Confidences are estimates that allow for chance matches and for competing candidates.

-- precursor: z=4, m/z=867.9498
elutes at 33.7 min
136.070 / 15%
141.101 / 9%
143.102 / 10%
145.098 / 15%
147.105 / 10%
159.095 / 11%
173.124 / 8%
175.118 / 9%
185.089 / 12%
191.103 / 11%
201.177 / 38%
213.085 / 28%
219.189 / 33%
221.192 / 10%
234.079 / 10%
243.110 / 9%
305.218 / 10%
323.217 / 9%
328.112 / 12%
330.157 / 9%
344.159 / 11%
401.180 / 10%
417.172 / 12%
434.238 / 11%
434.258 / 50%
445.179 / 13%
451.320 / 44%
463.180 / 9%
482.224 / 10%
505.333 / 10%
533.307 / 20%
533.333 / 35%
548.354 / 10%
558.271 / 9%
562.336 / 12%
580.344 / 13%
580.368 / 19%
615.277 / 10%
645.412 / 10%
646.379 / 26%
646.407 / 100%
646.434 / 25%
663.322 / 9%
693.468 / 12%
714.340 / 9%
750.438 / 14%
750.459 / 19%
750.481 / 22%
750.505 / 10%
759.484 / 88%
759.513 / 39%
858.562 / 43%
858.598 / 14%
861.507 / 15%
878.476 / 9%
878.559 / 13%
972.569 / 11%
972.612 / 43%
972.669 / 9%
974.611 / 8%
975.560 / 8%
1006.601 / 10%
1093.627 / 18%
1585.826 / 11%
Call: (itraq8)-EVLIVNPTSSNQVDPDYSLSQQGLEK(itraq8)
Probability: 0.90
Other contenders: nothing close
Calculated monoisotopic mass: 3467.8245 Da; Precursor error: -15.7 ppm; Explained intensity: 46%; Bonds covered: 11 of 25; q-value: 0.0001; From protein: ACT domain-containing protein (Ahy_B03g068763, A0A445AAT5); Protein's organism: Arachis hypogaea; Measured neutral mass: 3467.770 Da
Fragment matches:
- internal-NQ, 243.110
- internal-SQQ, 344.159
- internal-SQQG, 401.180
- internal-SSNQ, 417.172
- b1, 434.258
- y1, 451.320
- a2, 505.333
- b2, 533.333
- y2, 580.368
- internal-PTSSNQ, 615.277
- b3, 646.407
- y4, 750.459
- b4, 759.484
- b5, 858.562
- y5-NH3, 861.507
- b6, 972.612
- y6, 1006.601
- y7, 1093.627

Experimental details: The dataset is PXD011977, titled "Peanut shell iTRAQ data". Sample origin: Arachis hypogaea. Sample conditions: run type: fraction series; material: shell; extract: high-pH reversed-phase peptide fraction; itraq channels: mixed treatment conditions. Proteolytic enzyme: trypsin. Data acquired on TripleTOF 5600.